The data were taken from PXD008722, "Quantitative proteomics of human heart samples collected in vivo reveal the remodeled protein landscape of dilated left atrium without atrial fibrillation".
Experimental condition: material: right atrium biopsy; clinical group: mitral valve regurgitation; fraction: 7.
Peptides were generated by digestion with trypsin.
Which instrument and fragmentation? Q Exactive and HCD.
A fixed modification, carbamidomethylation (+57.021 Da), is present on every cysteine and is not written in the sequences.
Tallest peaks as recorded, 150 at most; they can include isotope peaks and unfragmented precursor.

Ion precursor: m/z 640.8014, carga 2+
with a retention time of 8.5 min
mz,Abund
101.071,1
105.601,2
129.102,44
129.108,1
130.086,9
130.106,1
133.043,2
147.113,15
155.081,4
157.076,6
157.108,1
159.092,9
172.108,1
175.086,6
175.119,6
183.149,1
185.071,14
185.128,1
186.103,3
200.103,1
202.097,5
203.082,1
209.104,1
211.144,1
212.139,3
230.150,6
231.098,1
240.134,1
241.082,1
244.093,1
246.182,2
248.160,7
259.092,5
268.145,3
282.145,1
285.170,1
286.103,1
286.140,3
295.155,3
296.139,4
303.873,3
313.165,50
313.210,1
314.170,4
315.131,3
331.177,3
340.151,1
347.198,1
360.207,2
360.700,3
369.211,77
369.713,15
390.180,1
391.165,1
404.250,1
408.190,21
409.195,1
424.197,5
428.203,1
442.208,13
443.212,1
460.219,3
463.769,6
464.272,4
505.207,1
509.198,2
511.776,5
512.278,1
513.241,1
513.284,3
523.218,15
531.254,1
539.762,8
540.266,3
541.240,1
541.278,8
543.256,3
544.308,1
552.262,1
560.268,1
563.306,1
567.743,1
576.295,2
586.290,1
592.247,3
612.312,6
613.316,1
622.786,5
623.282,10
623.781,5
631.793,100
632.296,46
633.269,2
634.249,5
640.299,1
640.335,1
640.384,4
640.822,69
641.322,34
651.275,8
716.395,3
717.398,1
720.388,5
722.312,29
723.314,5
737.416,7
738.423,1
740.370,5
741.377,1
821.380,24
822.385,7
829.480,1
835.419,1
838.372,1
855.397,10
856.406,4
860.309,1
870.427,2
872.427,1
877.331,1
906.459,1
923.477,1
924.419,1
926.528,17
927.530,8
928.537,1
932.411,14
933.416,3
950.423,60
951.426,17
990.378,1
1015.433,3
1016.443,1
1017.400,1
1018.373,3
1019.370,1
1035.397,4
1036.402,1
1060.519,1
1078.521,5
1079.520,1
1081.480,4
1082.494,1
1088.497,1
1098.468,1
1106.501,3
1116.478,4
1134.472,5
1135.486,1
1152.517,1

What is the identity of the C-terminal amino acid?
That is lysine (K).

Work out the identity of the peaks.
y(1) +K	147.11
y(2) +T	248.16
y(3) +C	408.19
y(4) +D	523.22
y(5) +Q	651.28
y(6) +A	722.31
y(7) +V	821.38
y(8) +E	950.42
y(9) +K	1078.52
y(9)(2+)	539.76
b(2) +W[+15.9949]K	331.18
b(3) +E	460.22
b(9)(2+)	567.74
y(1)-H2O	129.10
y(1)-NH3	130.09
y(2)-H2O	230.15
y(3)-H2O	390.18
y(3)-NH3	391.17
y(4)-H2O	505.21
y(5)-H2O	633.27
y(5)-NH3	634.25
y(8)-H2O	932.41
y(9)-NH3(2+)	531.25
b(2)-H2O	313.17
b(3)-H2O	442.21
b(4)-H2O	541.28
b(5)-H2O	612.31
b(6)-H2O	740.37
b(7)-H2O	855.40
b(7)-H2O(2+)	428.20
b(8)-H2O	1015.43
b(9)-H2O	1116.48
a(1)	175.09
parent-H2O(2+)	631.79
internal AQ-CO	172.11
internal AQ	200.10
internal QD	244.09
internal AQD	315.13
immonium Q	101.07
immonium C(cam)	133.04
immonium W	159.09
y(1)-H2O+i	130.11
b(2)-H2O+i	314.17
y(3)+i	409.20
b(3)-H2O+i	443.21
y(9)(2+)+i	540.27
b(5)-H2O+i	613.32
parent-H2O(2+)+i	632.30
y(6)+i	723.31
b(6)-H2O+i	741.38
y(7)+i	822.39
b(7)-H2O+i	856.41
y(8)-H2O+i	933.42
y(8)+i	951.43
b(8)-H2O+i	1016.44
y(9)+i	1079.52

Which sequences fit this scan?
W[+15.9949]KEVAQDCTK
Estimated confidence: 90%

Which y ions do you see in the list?
y1, y2, y3, y4, y5, y6, y7, y8 and y9.

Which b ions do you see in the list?
b2, b3 and b9.

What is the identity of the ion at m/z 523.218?
The signal at m/z 523.218 corresponds to y(4), namely the last 4 residues (DCTK), charge 1+.

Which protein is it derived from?
Mitochondrial import receptor subunit TOM70 (TOMM70, O94826), residues 169 to 178.